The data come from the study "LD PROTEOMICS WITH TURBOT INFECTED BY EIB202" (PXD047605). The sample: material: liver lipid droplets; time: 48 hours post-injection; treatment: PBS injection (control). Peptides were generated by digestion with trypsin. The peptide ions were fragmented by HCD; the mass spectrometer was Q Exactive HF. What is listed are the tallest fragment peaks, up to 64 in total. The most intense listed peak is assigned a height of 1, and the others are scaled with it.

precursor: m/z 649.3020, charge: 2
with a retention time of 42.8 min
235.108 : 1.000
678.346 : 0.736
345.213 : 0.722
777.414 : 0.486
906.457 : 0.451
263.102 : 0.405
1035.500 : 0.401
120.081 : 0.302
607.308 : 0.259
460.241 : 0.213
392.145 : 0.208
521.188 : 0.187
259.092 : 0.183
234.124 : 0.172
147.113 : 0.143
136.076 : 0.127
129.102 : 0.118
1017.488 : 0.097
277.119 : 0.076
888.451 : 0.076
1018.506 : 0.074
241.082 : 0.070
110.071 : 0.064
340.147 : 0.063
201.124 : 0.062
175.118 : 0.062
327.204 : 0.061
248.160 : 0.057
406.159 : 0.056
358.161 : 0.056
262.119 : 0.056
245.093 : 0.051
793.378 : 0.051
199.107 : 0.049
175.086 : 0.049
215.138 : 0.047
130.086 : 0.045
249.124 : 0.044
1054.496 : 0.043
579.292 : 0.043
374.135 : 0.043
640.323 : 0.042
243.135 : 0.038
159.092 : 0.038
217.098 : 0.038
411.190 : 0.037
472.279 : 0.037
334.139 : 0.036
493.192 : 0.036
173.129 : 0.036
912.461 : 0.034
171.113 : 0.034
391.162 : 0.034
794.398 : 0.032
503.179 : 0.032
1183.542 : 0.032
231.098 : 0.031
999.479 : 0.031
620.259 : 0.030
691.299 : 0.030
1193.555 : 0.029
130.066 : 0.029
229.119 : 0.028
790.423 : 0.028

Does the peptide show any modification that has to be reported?
Yes, the following: deamidation on N1.

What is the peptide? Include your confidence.
N(deam)FEEVAFDPTK (high, 98%)

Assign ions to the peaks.
147.11	y1
248.16	y2
345.21	y3
460.24	y4
607.31	y5
678.35	y6
777.41	y7
906.46	y8
1035.50	y9
263.10	b2
392.15	b3
521.19	b4
620.26	b5
691.30	b6
129.10	y1-18
130.09	y1-17
327.20	y3-18
888.45	y8-18
1017.49	y9-18
245.09	b2-18
374.14	b3-18
503.18	b4-18
235.11	a2
493.19	a4
171.11	int. VA
199.11	int. PT
201.12	int. EV-28
229.12	int. EV
231.10	int. EE-28
241.08	int. EE-18
249.12	int. FE-28
259.09	int. EE
277.12	int. FE
334.14	int. AFD
340.15	int. EEV-18
358.16	int. EEV
406.16	int. FEE
120.08	F immonium